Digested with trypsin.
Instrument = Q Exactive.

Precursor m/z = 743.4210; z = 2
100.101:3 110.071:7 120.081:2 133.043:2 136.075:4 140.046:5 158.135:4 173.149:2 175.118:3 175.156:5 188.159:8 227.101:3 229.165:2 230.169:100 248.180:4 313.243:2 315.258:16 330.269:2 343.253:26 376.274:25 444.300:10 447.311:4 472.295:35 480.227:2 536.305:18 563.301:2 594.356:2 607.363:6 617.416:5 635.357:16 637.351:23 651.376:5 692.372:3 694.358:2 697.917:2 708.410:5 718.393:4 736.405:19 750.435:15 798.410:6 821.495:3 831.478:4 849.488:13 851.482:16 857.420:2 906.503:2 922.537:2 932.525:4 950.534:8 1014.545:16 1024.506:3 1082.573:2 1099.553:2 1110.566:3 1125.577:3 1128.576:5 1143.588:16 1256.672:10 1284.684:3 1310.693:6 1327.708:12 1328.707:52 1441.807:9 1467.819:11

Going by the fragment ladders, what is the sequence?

The uncharged mass of the precursor at m/z 743.4210 (2+) is 1484.827 Da.

Beginning at water plus a proton (19.018), read the y ions from the C-terminus:
y1 376.274: +357.256 = K(+229.16)
y2 536.305: +160.031 = C(+57.02)
y3 637.351: +101.046 = T
y4 750.435: +113.084 = L/I
y5 851.482: +101.047 = T
y6 1014.545: +163.063 = Y
y7 1143.588: +129.043 = E
Spacing between the final y ion and MH+: 342.25 = L/I with the terminal +229.16

We read the b series from the N-terminus, starting from a proton (1.007):
b1 343.253: +342.246 = L/I with the terminal +229.16
b2 472.295: +129.042 = E
b3 635.357: +163.062 = Y
b4 736.405: +101.048 = T
b5 849.488: +113.083 = L/I
b6 950.534: +101.046 = T
b7 1110.566: +160.032 = C(+57.02)
Between the last b ion and the whole peptide (MH+ - H2O): 357.26 = K(+229.16)

Record: peptide [TMT6plex]-LEYTLTC[Carbamidomethyl]K[TMT6plex], matched; mass 1484.831 Da, calculated. The steps do not tell L from I, so the letters chosen there are not shown by the ladders.

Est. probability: 0.99
Fragment annotation: 376.27 -> y1, 536.31 -> y2, 637.35 -> y3, 750.44 -> y4, 851.48 -> y5, 1014.55 -> y6, 1143.59 -> y7, 343.25 -> b1, 472.30 -> b2, 635.36 -> b3, 736.41 -> b4, 849.49 -> b5, 950.53 -> b6, 1110.57 -> b7, 1125.58 -> y7-H2O, 718.39 -> b4-H2O, 831.48 -> b5-H2O, 932.53 -> b6-H2O, 315.26 -> a1, 444.30 -> a2, 607.36 -> a3, 708.41 -> a4, 821.50 -> a5, 922.54 -> a6, 1082.57 -> a7, 133.04 -> C(cam) immonium, 136.08 -> Y immonium, 230.17 -> whole tag